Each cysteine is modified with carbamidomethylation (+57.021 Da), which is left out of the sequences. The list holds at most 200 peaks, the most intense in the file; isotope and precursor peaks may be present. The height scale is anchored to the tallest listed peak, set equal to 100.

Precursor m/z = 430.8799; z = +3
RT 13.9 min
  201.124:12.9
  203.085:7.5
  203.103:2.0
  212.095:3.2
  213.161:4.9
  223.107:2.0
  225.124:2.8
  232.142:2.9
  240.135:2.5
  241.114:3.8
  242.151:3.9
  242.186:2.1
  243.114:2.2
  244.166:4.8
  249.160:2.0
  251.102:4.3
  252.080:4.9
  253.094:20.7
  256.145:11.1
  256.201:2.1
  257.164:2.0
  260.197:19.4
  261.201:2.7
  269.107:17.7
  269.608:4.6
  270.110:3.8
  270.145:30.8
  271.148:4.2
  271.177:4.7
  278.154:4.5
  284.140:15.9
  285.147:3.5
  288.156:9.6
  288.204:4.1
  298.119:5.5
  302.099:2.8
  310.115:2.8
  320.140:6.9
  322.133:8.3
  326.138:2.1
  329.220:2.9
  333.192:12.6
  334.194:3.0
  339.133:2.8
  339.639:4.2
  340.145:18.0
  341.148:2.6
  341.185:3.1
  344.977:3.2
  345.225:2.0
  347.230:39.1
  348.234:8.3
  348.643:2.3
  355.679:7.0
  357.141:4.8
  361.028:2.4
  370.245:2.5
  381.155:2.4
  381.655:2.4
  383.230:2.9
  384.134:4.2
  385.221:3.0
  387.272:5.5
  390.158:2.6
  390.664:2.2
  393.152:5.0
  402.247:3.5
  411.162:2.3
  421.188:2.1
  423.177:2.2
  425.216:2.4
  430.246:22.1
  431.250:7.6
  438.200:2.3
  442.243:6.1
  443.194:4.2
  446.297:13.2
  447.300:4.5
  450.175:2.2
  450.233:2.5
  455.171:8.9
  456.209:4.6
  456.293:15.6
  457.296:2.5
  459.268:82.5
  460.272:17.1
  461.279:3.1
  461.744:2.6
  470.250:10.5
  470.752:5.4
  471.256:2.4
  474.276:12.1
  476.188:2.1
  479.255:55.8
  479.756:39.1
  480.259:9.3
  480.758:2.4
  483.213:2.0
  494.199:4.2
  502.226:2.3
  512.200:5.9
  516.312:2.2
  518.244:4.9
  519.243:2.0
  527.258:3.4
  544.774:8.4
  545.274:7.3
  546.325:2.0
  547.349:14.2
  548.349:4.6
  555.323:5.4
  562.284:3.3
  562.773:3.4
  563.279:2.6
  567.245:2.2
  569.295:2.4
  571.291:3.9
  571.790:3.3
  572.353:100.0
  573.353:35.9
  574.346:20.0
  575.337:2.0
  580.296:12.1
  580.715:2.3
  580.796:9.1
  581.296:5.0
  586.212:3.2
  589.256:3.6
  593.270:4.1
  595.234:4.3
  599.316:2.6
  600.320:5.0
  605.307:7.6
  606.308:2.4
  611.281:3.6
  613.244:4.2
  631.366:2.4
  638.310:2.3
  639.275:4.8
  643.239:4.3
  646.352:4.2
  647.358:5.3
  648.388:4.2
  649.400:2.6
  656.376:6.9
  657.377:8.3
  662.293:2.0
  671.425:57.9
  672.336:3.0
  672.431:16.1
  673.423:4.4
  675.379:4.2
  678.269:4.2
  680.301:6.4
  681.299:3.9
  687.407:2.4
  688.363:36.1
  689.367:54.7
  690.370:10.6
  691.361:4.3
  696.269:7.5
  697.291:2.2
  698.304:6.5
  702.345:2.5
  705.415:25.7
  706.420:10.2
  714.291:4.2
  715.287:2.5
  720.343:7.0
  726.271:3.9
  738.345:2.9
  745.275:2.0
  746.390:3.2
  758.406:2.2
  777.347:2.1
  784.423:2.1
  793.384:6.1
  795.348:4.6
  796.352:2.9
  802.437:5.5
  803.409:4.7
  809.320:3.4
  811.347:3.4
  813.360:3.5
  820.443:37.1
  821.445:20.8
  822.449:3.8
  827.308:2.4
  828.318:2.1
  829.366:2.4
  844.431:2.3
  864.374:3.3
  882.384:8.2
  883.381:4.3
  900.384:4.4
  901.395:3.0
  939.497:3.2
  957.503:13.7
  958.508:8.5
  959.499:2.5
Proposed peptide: MAMHDGTTVSLK 0.99
Molecular formula: C53H91N15O18S2; Calculated monoisotopic mass: 1289.6108 Da; Error: +5.5 ppm; Protein: Basic juvenile hormone-suppressible protein 1 (LOC113509921, A0A6J1WF64); Protein positions: 357-368; Measured neutral mass: 1289.618 Da; Stretches of unproven order: L11-K12
Fragment matches: 479.255: y(9)++, 347.230: y(3), 479.756: y(9)++ M+1, 820.443: y(8), 270.145: internal-TVS-H2O, 705.415: y(7), 821.445: y(8) M+1, 260.197: y(2), 340.145: internal-AMH, 547.349: y(5), 957.503: y(9), 446.297: y(4), 580.296: y(11)++, 470.250: y(9)-H2O++, 706.420: y(7) M+1, 288.156: internal-TVS, 480.259: y(9)++ M+2, 580.796: y(11)++ M+1, 455.171: internal-AMHD, 958.508: y(9) M+1, 544.774: y(10)++, 348.234: y(3) M+1, 203.085: b(2), 545.274: y(10)++ M+1, 802.437: y(8)-H2O, 470.752: y(9)-H2O++ M+1, 581.296: y(11)++ M+2, 803.409: y(8)-NH3, 548.349: y(5) M+1, 447.300: y(4) M+1, 643.239: b(6), 648.388: y(6), 384.134: internal-MHD, 271.148: internal-TVS-H2O M+1, 571.291: y(11)-H2O++, 726.271: b(7)-H2O, 822.449: y(8) M+2, 571.790: y(11)-H2O++ M+1, 586.212: b(5), 939.497: y(9)-H2O, 329.220: y(3)-H2O, 310.115: internal-HDG, 261.201: y(2) M+1, 341.148: internal-AMH M+1, 631.366: y(6)-NH3, 471.256: y(9)-H2O++ M+2, 687.407: y(7)-H2O, 480.758: y(9)++ M+3, 411.162: internal-HDGT, 242.186: y(2)-H2O

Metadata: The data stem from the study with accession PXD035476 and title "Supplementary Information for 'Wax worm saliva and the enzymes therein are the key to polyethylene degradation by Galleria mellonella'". Species of origin: Galleria mellonella. Sample details: material: saliva; time: larva; medium: beeswax. Proteolysis: trypsin. Measurements were performed with Q Exactive HF as the instrument.